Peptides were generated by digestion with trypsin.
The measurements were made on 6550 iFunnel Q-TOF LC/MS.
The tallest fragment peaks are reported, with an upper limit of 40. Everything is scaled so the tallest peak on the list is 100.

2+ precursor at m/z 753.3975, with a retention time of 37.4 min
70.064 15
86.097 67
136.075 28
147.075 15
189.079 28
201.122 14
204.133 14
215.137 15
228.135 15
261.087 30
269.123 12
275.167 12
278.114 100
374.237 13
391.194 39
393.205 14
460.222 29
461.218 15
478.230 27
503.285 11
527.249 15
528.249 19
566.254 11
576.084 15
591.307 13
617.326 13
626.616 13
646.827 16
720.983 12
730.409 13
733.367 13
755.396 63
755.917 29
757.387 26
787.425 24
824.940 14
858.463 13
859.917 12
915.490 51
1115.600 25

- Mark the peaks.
  86.097 immonium L/I | 136.075 immonium Y | 201.122 int(IS) | 204.133 y(2) | 228.135 int(NI) | 261.087 b(2)-NH3 | 275.167 y(3) | 278.114 b(2) | 374.237 y(4) | 391.194 b(3) | 460.222 b(4)-H2O | 478.230 b(4) | 503.285 y(5) | 591.307 b(5) | 617.326 y(6) | 730.409 y(7) | 787.425 y(8) | 858.463 y(9) | 915.490 y(10) | 1115.600 y(12)

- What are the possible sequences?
  1) YNISLGAGLNEVAGK | 99%

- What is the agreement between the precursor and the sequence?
  The calculated value is m/z 753.4016, and the resulting error is -5.4 ppm.